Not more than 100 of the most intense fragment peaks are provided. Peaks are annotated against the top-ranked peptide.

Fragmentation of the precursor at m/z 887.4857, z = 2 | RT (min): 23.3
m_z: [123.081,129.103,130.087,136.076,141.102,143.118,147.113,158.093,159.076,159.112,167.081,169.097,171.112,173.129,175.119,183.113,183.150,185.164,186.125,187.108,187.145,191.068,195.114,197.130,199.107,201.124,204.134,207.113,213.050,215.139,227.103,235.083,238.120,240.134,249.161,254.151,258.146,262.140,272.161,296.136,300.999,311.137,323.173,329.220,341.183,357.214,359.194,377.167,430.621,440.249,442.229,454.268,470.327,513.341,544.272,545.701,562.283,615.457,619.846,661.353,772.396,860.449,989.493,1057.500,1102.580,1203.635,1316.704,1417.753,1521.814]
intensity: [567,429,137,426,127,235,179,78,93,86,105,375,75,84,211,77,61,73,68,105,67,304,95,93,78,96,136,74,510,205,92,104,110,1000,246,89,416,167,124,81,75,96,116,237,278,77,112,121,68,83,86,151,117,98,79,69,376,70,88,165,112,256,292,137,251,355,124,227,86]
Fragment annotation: 147.11 = y1 +K, 262.14 = y2 +D, 377.17 = y3 +D, 562.28 = y5 +GK, 661.35 = y6 +V, 860.45 = y8 +AQ, 989.49 = y9 +E, 1102.58 = y10 +I, 1203.64 = y11 +T, 1316.70 = y12 +L, 1417.75 = y13 +T, 187.11 = b2 +VS, 258.15 = b3 +A, 357.21 = b4 +V, 129.10 = y1-H2O, 130.09 = y1-NH3, 544.27 = y5-H2O, 169.10 = b2-H2O, 240.13 = b3-H2O, 440.25 = b5-H2O, 159.11 = a2, 329.22 = a4, 143.12 = internal-AV-CO, 159.08 = internal-SA, 171.11 = internal-AV, 173.13 = internal-VT-CO, 183.11 = internal-VT-H2O, 186.13 = internal-GK, 187.15 = internal-TL-CO, 197.13 = internal-TL-H2O, 201.12 = internal-VT, 215.14 = internal-TL, 254.15 = internal-AVT-H2O, 272.16 = internal-AVT, 359.19 = internal-SAVT, 442.23 = internal-IEAQ
Candidate: VSAVTLTIEAQVGKDDK
Assignment confidence: near certain, 99%
Mods: none
Error: +2.7 ppm
Intensity explained: 58%

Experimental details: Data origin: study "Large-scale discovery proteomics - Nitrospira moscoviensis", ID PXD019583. Taxon: Nitrospira moscoviensis. Cleaved with trypsin. Instrument = Q Exactive.